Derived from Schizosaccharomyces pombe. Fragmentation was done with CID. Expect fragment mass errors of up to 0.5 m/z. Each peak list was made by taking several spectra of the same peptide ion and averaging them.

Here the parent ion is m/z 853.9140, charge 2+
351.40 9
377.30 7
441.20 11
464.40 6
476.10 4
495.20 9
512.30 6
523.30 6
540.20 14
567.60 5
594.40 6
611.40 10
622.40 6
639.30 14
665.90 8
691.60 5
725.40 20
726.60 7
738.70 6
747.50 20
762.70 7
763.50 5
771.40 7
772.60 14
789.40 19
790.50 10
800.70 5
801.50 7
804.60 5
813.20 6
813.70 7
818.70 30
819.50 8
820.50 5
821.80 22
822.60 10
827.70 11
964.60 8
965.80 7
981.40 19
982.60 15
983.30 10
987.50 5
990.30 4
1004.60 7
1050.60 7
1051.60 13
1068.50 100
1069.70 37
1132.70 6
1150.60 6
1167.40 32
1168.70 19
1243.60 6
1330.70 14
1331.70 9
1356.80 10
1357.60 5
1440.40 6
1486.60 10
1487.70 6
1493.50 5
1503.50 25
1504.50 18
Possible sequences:
#1 VNYYVSQQNM(+15.99)LFGK | almost certain
PTMs: oxidation on M10
Protein match: Septation protein imp2 (imp2, Q10199)
Residues: 160-173
Residues whose order the peaks leave open: G13-K14
Explained peaks:
m/z 1068.50: y9
m/z 1069.70: y9 iso1
m/z 1167.40: y10
m/z 1503.50: b12
m/z 725.40: y6
m/z 747.50: y12²⁺
m/z 981.40: y8
m/z 1504.50: b12 iso1
m/z 540.20: b4
m/z 639.30: b5
m/z 1330.70: y11
m/z 1051.60: y9-NH3
m/z 1356.80: b11
m/z 1486.60: b12-NH3
m/z 611.40: y5
m/z 1331.70: y11 iso1
m/z 351.40: y3
m/z 665.90: y11²⁺
m/z 377.30: b3
m/z 726.60: y6 iso1
m/z 1050.60: y9-H2O
m/z 464.40: y4
m/z 1487.70: b12-NH3 iso1
m/z 523.30: b4-NH3
m/z 622.40: b5-NH3
m/z 594.40: y5-NH3
m/z 512.30: a4
m/z 1150.60: y10-NH3
m/z 1243.60: b10
m/z 804.60: y13²⁺